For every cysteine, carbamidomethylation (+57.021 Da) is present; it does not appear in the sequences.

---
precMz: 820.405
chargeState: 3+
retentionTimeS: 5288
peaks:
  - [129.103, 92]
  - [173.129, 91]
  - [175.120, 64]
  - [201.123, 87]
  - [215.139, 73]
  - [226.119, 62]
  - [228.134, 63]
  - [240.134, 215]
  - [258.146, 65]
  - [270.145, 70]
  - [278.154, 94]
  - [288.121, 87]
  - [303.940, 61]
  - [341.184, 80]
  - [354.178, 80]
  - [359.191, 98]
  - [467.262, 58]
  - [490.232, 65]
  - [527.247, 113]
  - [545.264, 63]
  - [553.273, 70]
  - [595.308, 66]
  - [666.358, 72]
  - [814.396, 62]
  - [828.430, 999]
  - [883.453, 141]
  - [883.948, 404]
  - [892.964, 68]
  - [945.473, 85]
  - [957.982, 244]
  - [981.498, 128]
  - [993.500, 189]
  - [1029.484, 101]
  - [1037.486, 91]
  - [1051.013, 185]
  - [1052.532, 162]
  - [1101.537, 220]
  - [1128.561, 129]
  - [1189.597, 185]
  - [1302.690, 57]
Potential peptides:
- GSITDAMQPQQLHASEVLSSGFR | 99%
PTMs: none
Molecular formula: C104H167N31O36S
Calculated mass: 2458.1911 Da
Cleavages seen: 13 of 22
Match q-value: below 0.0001
Protein match: von Willebrand factor A domain-containing protein 1 (Vwa1, Q8R2Z5)
Position in protein: 207-229
Species: Mus musculus
Residues whose order the peaks leave open: G1-I3, M7-Q8, P9-Q10, S15-V17, S19-F22
Ion assignments: 175.120 (y1), 553.273 (y5), 666.358 (y6), 981.498 (y9), 1052.532 (y10), 1189.597 (y11), 595.308 (y11(2+)), 1302.690 (y12), 828.430 (y15(2+)), 957.982 (y17(2+)), 993.500 (y18(2+)), 1051.013 (y19(2+)), 1101.537 (y20(2+)), 258.146 (b3), 359.191 (b4), 545.264 (b6), 1029.484 (b10), 883.453 (y16-H2O(2+)), 883.948 (y16-NH3(2+)), 240.134 (b3-H2O), 341.184 (b4-H2O), 527.247 (b6-H2O), 945.473 (b18-NH3(2+)), 814.396 (parent-H2O(3+)), 173.129 (internal SI-CO), 201.123 (internal SI), 215.139 (internal IT), 226.119 (internal QP), 288.121 (internal TDA), 354.178 (internal QPQ), 467.262 (internal PQQL)

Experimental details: Biological source: Mus musculus. Sample conditions: genotype: wild type; health: healthy. The sample was digested using trypsin. MS2 spectra: HCD, acquired on Q Exactive HF-X.